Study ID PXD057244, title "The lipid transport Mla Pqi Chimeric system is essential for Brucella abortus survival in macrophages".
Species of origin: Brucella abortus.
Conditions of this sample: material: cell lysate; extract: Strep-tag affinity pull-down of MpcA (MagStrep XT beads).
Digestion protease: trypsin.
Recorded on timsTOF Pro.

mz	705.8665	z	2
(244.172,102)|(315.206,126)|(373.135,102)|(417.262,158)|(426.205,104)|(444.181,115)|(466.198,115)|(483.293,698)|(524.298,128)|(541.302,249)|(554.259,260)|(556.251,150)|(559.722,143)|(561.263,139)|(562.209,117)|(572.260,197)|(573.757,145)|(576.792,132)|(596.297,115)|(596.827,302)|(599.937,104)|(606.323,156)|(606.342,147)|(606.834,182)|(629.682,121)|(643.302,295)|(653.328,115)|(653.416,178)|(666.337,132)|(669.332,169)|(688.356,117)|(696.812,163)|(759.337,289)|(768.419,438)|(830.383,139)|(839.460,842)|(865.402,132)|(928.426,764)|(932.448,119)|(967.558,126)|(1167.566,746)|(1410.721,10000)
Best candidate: AEENKADAVPAAPK
Conf.: almost certain, 99%
Calculated monoisotopic mass: 1409.7151 Da; Error: +2.4 ppm; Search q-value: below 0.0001; Protein: Pyruvate dehydrogenase E1 component subunit beta (pdhB, Q57D11); Protein positions: 104-117; Measured neutral mass: 1409.718 Da
Ion assignments: 315.206 is y3 | 373.135 is EEN internal | 483.293 is y5 | 541.302 is y11^2 | 554.259 is b5-H2O | 572.260 is b5 | 596.827 is y12-H2O^2 | 643.302 is b6 | 768.419 is y8 | 839.460 is y9 | 928.426 is b9 | 967.558 is y10 | 1167.566 is b12 | 1410.721 is precursor